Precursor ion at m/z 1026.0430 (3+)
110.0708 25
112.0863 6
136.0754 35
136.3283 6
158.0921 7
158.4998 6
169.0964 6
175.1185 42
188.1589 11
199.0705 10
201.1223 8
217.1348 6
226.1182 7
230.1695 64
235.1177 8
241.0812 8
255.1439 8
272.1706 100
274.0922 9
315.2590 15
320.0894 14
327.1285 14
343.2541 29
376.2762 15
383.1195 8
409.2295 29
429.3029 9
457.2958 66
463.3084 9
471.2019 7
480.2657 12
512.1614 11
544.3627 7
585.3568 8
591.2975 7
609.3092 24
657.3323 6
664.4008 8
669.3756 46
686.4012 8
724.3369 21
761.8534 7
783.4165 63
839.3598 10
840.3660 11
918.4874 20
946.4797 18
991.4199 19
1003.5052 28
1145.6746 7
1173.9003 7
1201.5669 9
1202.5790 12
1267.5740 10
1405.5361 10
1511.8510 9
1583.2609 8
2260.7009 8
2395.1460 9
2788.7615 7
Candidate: (tmt)-INPDNYGM(ox)DLNS(ph)DDS(ph)T(ph)DDEAHPR
Estimated confidence: high
Molecular formula: C112[13C]4H178N32[15N]O57P3S | Error: -0.3 ppm | Explained intensity: 73% | Bonds covered: 13 of 22 | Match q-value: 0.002
Ion assignments: imm(H) (110.0708); imm(R-NH3) (112.0863); imm(Y) (136.0754); y1-NH3+ (158.0921); y1+ (175.1185); tag ion (230.1695); int. HP (235.1177); y2-NH3+ (255.1439); y2+ (272.1706); a1+ (315.2590); int. GM(ox)D (320.0894); int. NPD (327.1285); b1+ (343.2541); y3+ (409.2295); a2+ (429.3029); b2+ (457.2958); y4+ (480.2657); y5-H2O+ (591.2975); y5+ (609.3092); b4+ (669.3756); y6+ (724.3369); b5+ (783.4165); y7+ (839.3598); a6+ (918.4874); b6+ (946.4797); b7+ (1003.5052); b9-CH4SO+ (1201.5669); b9-CH4SO+ 13C (1202.5790)

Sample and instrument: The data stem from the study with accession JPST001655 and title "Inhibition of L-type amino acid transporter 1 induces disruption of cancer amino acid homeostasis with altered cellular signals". Taxon: Homo sapiens. Tryptic phosphopeptides enriched by Fe(III)-IMAC, TMT 10-plex labeled, mixed, high pH C18 fractionated; nano LC-MS/MS on Q Exactive, MS2-based TMT quantitation. Recorded for this sample: material: biliary tract cancer cells; strain: KKU-100; time: 30 min; extract: Fe(III)-IMAC phosphopeptide enrichment. Proteolysis: trypsin. MS/MS acquired on Q Exactive.